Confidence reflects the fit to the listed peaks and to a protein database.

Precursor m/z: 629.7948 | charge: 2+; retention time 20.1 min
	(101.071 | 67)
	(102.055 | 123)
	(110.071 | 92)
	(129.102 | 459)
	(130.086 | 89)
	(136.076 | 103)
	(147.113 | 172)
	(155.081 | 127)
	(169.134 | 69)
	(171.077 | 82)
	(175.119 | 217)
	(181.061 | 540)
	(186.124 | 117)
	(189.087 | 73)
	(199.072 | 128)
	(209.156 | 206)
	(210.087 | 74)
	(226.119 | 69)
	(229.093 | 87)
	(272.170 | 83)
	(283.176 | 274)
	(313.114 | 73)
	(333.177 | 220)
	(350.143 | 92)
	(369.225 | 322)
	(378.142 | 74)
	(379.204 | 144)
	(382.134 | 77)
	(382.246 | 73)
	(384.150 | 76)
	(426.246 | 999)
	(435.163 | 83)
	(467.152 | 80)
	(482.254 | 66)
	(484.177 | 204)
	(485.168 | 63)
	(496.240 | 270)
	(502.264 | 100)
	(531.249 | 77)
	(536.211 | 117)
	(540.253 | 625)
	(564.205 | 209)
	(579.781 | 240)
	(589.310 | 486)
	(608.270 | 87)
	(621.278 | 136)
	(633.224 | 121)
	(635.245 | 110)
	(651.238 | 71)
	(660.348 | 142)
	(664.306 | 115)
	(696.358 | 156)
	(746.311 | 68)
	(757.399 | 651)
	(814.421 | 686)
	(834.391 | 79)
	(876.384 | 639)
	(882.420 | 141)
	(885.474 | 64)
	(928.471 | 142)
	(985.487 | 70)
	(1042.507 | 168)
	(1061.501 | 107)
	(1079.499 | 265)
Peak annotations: y_1 +R at 175.119, y_2 +P at 272.170, y_3 +P at 369.225, y_4 +G at 426.246, y_5 +Y at 589.310, y_6 +A at 660.348, y_7 +P at 757.399, y_7^2 at 379.204, y_8 +G at 814.421, y_9 +N at 928.471, y_10 +G at 985.487, y_11 +G at 1042.507, b_2-H2O at 199.072, b_4-H2O at 313.114, b_6-H2O at 484.177, b_6-NH3 at 485.168, a_1 at 102.055, a_2 at 189.087, precursor-NH3^2 at 621.278, int(GP) at 155.081, int(GPA) at 226.119, int(GGN) at 229.093, imm(Y) at 136.076
Candidates, best first: {"ESGGNGPAYGPPR": "99%"}
Monoisotopic mass: 1257.5738 Da; Backbone bonds with an ion: 11 of 12; Protein: Splicing factor SF2 (TGGT1_319530, S7UJA0); Precursor neutral mass: 1257.575 Da
Probable second peptide in the scan: VPGKPDSEWSR (2+, m/z 629.32): b_4 at 382.246, y_5 at 664.306, y_7 at 876.384, y_9 at 1061.501

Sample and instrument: Source organism: Toxoplasma gondii GT1. The sample: material: tachyzoites. The digestion used trypsin. The instrument used was Q Exactive.